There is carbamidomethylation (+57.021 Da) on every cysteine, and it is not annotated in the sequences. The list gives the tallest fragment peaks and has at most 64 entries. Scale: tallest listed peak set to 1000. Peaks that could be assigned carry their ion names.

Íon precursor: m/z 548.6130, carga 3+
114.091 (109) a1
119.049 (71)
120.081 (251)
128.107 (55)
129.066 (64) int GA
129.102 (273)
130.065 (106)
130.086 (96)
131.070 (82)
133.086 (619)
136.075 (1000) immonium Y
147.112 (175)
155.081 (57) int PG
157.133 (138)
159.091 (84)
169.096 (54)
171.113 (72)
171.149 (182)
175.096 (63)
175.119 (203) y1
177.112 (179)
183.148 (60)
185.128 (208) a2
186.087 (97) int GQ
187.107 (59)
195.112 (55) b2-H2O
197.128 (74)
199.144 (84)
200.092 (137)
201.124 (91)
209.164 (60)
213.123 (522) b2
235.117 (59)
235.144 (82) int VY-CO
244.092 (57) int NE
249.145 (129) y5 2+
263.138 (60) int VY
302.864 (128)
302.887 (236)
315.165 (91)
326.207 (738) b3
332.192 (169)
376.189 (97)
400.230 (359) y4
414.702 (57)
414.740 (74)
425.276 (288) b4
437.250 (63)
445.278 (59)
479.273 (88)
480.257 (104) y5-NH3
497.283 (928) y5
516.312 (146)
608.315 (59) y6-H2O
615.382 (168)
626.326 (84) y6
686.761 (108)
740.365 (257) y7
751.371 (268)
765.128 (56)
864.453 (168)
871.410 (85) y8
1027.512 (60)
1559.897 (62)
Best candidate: [Acetyl]-VALVYGQMNEPPGAR
Confidence: fairly high
Theoretical neutral mass: 1642.8137 Da
Mass error: +2.1 ppm
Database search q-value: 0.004
Taxon: Mus musculus
Stretches of unproven order: V1-A2, Y5-Q7, P12-A14

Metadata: Material from Mus musculus was analysed. The sample: genotype: wild type; treatment: IgG control pull-down. Proteins were subjected to digestion with trypsin. These are HCD spectra acquired on Q Exactive.